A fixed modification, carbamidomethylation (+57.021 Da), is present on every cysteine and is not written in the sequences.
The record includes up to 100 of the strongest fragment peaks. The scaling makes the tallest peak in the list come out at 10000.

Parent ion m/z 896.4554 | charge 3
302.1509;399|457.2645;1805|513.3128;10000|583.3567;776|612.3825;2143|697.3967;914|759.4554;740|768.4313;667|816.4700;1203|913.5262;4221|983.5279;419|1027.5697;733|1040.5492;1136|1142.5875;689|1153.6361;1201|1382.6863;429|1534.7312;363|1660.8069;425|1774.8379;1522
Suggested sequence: RAELLNAQSGINDYDNPGFVPLQR - 0.99
Precursor error: -0.7 ppm
Intensity explained: 100%
Cleavages seen: 14 of 23
Source protein: Carbohydrate-selective porin (oprB-I, Q88P34)
Observed mass: 2686.344 Da
Peak labels: PGF internal 302.1509, y8++ 457.2645, y4+ 513.3128, b5+ 583.3567, y5+ 612.3825, b6+ 697.3967, y6+ 759.4554, b7+ 768.4313, y7+ 816.4700, y8+ 913.5262, b9+ 983.5279, y9+ 1027.5697, b10+ 1040.5492, y10+ 1142.5875, b11+ 1153.6361, b13+ 1382.6863, y13+ 1534.7312, b15+ 1660.8069, b16+ 1774.8379

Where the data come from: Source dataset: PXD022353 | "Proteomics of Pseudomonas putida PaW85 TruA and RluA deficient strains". The sample was prepared from Pseudomonas putida KT2440. For digestion, trypsin was used. Spectrometer: LTQ Orbitrap XL.